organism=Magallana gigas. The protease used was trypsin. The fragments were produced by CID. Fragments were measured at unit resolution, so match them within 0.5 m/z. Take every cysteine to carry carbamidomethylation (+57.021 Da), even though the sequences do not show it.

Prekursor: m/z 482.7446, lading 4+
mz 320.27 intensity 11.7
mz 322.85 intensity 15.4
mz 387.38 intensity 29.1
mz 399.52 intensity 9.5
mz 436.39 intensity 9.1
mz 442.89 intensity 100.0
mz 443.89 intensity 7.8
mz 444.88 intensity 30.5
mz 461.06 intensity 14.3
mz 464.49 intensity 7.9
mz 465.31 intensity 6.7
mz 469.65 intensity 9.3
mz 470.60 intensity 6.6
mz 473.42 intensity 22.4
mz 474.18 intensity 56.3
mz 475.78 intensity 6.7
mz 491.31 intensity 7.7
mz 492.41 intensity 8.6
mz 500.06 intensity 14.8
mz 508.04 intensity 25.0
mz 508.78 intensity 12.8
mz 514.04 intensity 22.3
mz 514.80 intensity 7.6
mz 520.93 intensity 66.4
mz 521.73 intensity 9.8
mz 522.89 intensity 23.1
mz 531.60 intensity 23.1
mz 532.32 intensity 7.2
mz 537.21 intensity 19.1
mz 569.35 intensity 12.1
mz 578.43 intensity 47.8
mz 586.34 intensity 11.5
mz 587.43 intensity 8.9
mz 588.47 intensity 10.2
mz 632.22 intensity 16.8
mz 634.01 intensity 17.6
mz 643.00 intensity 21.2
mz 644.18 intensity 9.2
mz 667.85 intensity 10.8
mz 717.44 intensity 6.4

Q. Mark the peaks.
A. 320.27 -> b2, 387.38 -> b6(2+), 442.89 -> y8(2+), 444.88 -> b7(2+), 473.42 -> b8(2+), 492.41 -> y9(2+), 520.93 -> y10(2+), 522.89 -> b9(2+), 578.43 -> y11(2+), 643.00 -> y12(2+)

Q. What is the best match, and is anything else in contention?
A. YRPLNEDGVSSEGIVHR (prob. 0.99)

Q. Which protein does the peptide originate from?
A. Cysteine-rich motor neuron 1 protein (A0A8W8LQ27), residues 192 to 208.

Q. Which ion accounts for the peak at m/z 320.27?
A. What appears at m/z 320.27 is b2, namely the first 2 residues (YR), charge 1+.